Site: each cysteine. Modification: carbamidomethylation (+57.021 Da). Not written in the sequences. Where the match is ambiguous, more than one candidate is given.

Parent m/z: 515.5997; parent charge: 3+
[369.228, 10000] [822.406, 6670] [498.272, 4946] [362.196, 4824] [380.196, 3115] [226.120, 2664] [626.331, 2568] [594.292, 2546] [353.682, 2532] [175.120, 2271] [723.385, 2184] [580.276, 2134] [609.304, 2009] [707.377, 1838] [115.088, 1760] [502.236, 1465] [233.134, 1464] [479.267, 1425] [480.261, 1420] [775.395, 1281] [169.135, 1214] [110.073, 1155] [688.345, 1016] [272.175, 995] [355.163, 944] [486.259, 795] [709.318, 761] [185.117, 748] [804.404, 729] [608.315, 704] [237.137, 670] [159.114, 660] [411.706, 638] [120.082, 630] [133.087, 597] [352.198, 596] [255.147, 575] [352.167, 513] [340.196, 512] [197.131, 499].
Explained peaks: y3+ 369.228 | b7+ 822.406 | y4+ 498.272 | y6++ 362.196 | b3+ 380.196 | PQ internal 226.120 | y5+ 626.331 | b5+ 594.292 | y6-NH3++ 353.682 | y1+ 175.120 | y6+ 723.385 | b10-NH3++ 580.276 | y5-NH3+ 609.304 | b6+ 707.377 | b4+ 479.267 | y4-H2O+ 480.261 | imm H 110.073 | y2+ 272.175 | PQE internal 355.163 | y3++ 185.117 | y5-H2O+ 608.315 | HV internal 237.137 | b7++ 411.706 | a3+ 352.198 | y2-NH3+ 255.147 | HVD internal 352.167
Peptide call: LEHVDLDPQEPPR
ID confidence: 0.99
Also possible: n/a
Chemical formula: C67H105N19O23
Mass error: +9.2 ppm
Matched intensity: 82%
Protein match: Malonyl-CoA-acyl carrier protein transacylase, mitochondrial (MCAT, Q8IVS2)
Taxon: Homo sapiens
Order not shown by the fragments: L1-H3

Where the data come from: Sample: Homo sapiens. Fragmentation was carried out by HCD.